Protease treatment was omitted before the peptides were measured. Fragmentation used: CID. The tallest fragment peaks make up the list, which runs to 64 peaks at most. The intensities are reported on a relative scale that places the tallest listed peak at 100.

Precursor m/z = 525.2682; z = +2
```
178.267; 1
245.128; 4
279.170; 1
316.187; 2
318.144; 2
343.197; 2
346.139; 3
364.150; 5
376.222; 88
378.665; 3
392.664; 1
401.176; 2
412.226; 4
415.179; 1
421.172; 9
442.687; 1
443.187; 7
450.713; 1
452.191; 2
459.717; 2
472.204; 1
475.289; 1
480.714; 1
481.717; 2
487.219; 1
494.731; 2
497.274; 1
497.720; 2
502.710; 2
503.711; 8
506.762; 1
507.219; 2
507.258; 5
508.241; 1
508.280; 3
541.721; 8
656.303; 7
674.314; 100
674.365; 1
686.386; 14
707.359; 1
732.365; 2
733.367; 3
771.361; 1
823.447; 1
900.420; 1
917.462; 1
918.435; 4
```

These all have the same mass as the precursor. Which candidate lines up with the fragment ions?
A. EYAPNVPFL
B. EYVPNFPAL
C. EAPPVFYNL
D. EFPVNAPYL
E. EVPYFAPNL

Choose A, EYAPNVPFL. How many b and y ions match? 8 for A, 1 for B, 1 for C, 1 for D and 2 for E.

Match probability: 99%
Marked peaks: b6 = 674.314, y3 = 376.222, y6 = 686.386, b6-H2O = 656.303, b3 = 364.150, b8 = 918.435, PF internal = 245.128, b3-H2O = 346.139, y4 = 475.289, b8-H2O = 900.420, y2 = 279.170, b7 = 771.361